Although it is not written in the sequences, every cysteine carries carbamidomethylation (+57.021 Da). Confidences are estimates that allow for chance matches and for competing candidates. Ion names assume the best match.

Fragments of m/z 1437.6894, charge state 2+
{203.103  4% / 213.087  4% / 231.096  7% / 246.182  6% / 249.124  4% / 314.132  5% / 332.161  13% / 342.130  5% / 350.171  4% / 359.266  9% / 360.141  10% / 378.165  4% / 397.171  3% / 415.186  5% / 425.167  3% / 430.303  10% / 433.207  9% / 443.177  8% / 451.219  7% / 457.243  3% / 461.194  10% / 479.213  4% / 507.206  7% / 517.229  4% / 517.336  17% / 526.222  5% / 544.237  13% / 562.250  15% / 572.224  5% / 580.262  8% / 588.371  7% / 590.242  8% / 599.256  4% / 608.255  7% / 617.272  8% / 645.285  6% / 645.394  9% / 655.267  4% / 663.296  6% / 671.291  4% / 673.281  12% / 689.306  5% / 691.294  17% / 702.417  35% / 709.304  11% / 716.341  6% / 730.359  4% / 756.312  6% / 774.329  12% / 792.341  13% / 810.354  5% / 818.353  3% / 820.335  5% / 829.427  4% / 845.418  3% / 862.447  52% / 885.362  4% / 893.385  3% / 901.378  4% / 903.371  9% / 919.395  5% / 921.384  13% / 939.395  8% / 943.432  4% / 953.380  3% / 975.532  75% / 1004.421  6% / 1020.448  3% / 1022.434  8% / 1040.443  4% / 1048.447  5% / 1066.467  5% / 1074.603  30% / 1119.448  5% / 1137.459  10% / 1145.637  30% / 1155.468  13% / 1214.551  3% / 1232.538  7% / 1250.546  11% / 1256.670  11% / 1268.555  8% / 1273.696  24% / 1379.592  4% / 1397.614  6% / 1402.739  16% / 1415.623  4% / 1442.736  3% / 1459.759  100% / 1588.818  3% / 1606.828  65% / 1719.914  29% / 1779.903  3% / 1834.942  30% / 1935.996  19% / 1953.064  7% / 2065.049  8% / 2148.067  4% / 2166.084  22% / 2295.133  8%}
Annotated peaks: 246.18 y2; 359.27 y3; 430.30 y4; 517.34 y5; 588.37 y6; 645.39 y7; 702.42 y8; 862.45 y9; 975.53 y10; 1074.60 y11; 1145.64 y12; 1273.70 y13; 1402.74 y14; 1459.76 y15; 1606.83 y16; 1719.91 y17; 1834.94 y18; 1936.00 y19; 2166.08 y21; 2295.13 y22; 203.10 b2; 350.17 b3; 451.22 b4; 580.26 b5; 709.30 b6; 810.35 b7; 939.40 b8; 1040.44 b9; 1155.47 b10; 1268.56 b11; 1415.62 b12; 845.42 y9-NH3; 1256.67 y13-NH3; 1442.74 y15-NH3; 1588.82 y16-H2O; 2148.07 y21-H2O; 332.16 b3-H2O; 433.21 b4-H2O; 562.25 b5-H2O; 691.29 b6-H2O; 792.34 b7-H2O; 921.38 b8-H2O; 1022.43 b9-H2O; 1137.46 b10-H2O; 1250.55 b11-H2O; 1397.61 b12-H2O; 213.09 int TE-H2O; 231.10 int TE; 249.12 int TF; 342.13 int TEE-H2O; 360.14 int TEE; 378.17 int FTE; 479.21 int TFTE; 507.21 int FTEE
Sequence: TTFTEETETDLFGEQAVLCGGASALVK
Confidence: 99%
Modifications: only the fixed ones
Elemental formula: C124H196N30O46S
Calculated mass: 2873.3641 Da
Precursor mass error: +0.1 ppm
Bonds covered: 24 of 26
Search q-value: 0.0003
From protein: Ketol-acid reductoisomerase (NADP(+)) (ilvC, A0ABY3YYL1)
Taxon: Streptomyces rimosus
Neutral mass: 2873.364 Da
Residues whose order the peaks leave open: V26-K27

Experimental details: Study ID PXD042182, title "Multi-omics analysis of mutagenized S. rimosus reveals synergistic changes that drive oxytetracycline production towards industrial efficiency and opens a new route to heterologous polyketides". The material is from Streptomyces rimosus subsp. rimosus. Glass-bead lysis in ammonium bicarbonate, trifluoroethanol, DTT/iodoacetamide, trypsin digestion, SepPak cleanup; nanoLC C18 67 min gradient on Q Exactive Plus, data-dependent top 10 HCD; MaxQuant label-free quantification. Digestion protease: trypsin. The peak lists were processed by MaxQuant, which moves fragments of known charge to their 1+ m/z.